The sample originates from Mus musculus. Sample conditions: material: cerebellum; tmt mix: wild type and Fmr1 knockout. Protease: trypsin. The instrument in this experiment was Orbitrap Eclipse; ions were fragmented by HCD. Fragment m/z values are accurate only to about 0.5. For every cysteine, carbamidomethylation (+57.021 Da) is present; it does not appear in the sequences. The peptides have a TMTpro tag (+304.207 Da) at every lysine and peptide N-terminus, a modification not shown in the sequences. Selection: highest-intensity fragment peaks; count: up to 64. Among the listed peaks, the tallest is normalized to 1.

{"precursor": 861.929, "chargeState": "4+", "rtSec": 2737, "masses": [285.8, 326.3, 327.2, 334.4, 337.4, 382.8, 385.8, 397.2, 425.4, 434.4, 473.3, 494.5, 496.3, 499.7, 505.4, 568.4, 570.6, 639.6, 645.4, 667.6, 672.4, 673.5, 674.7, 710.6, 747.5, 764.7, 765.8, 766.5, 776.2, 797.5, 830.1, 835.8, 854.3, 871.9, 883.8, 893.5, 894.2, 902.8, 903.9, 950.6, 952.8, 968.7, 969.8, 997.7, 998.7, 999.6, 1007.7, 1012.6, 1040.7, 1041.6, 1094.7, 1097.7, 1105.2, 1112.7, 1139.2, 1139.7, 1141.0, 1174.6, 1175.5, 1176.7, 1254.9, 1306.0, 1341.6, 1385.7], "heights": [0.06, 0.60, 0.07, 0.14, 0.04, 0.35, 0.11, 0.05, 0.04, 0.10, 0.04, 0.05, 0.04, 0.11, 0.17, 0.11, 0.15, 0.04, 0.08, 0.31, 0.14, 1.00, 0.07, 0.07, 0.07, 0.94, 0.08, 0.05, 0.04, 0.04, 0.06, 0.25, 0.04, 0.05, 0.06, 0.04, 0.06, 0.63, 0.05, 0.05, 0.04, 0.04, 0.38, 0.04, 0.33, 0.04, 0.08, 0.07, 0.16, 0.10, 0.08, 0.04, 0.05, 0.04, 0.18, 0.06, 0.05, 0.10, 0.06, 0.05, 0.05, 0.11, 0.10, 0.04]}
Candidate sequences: {"EAPAPLDVAGGEDDPRAGADAASGDAPPPALGGR": "very high"}
Theoretical neutral mass: 3443.6878 Da | Explained intensity: 64% | Bonds covered: 18 of 33 | Protein: Inactive phospholipase C-like protein 1 (Plcl1, Q3USB7) | Observed mass: 3443.687 Da | Order not fixed by the main ion series: P3-A4, P5-L6, G10-D14, A17-D20, P29-R34
Assigned peaks: 285.8 -> y6++; 334.4 -> y7++; 382.8 -> y8++; 434.4 -> b1+; 505.4 -> b2+; 570.6 -> y6+; 667.6 -> y7+; 673.5 -> b4+; 674.7 -> b4+ 13C; 764.7 -> y8+; 765.8 -> y8+ 13C; 776.2 -> y18++; 835.8 -> y9+; 854.3 -> y19++; 883.8 -> b6+; 902.8 -> y20++; 950.6 -> y10+; 998.7 -> b7+; 999.6 -> b7+ 13C; 1007.7 -> y11+; 1094.7 -> y12+; 1097.7 -> b8+; 1105.2 -> b20++; 1139.2 -> y25++; 1174.6 -> y26++; 1254.9 -> a11+; 1306.0 -> b25++; 1341.6 -> b26++